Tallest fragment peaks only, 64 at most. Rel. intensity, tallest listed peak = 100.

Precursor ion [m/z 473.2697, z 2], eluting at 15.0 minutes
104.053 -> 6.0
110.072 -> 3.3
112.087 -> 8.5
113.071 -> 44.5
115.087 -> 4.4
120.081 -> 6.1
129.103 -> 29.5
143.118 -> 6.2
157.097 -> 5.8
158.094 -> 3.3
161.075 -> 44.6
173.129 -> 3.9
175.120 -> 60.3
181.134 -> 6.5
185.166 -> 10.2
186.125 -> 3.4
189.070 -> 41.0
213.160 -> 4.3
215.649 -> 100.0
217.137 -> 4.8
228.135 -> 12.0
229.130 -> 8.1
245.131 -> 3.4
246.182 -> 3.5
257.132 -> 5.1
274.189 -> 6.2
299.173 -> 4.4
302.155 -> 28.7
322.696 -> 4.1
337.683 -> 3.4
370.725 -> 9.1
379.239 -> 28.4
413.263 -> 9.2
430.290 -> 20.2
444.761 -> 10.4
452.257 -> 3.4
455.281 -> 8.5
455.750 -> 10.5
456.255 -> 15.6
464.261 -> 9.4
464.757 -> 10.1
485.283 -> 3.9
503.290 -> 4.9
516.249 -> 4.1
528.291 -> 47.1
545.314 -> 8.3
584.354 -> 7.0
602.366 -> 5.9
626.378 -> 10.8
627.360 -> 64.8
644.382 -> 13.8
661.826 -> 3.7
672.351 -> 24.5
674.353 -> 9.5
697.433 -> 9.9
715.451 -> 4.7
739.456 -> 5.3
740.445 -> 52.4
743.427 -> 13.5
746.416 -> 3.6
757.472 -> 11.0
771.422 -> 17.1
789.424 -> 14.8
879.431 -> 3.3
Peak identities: 104.053 [M immonium]; 112.087 [R-NH3 immonium]; 158.094 [y1-NH3]; 161.075 [a2]; 175.120 [y1]; 185.166 [LV-CO internal]; 189.070 [b2]; 213.160 [LV internal]; 217.137 [ML-CO internal]; 245.131 [ML internal]; 274.189 [y2]; 302.155 [b3]; 322.696 [y5++]; 370.725 [y6-NH3++]; 379.239 [y6++]; 413.263 [y3-NH3]; 430.290 [y3]; 444.761 [y7++]; 464.261 [p-H2O++]; 464.757 [p-NH3++]; 516.249 [b5]; 528.291 [y4-NH3]; 545.314 [y4]; 626.378 [y5-H2O]; 627.360 [y5-NH3]; 644.382 [y5]; 672.351 [b6]; 739.456 [y6-H2O]; 740.445 [y6-NH3]; 743.427 [a7]; 757.472 [y6]; 771.422 [b7]
Match: GMLVDRVR (almost certain)
Mods: none | Molecular formula: C39H72N14O11S | Calculated monoisotopic mass: 944.5226 Da | Cleavages seen: 7 of 7 | Protein match: Carbamoyl phosphate synthase large chain (carB, A0A1M6BTE4) | Order not fixed by the main ion series: none

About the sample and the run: Sample from Desulfofundulus sp. TPOSR. Experimental condition: strain: TPOSR (DSM 110707); genome: GCF_011393055.1; material: cells; treatment: lactate (20 mM) as electron donor; time: mid-exponential phase. Enzyme used for proteolysis: trypsin. Instrument used: Orbitrap Exploris 480. Fragmentation used: HCD.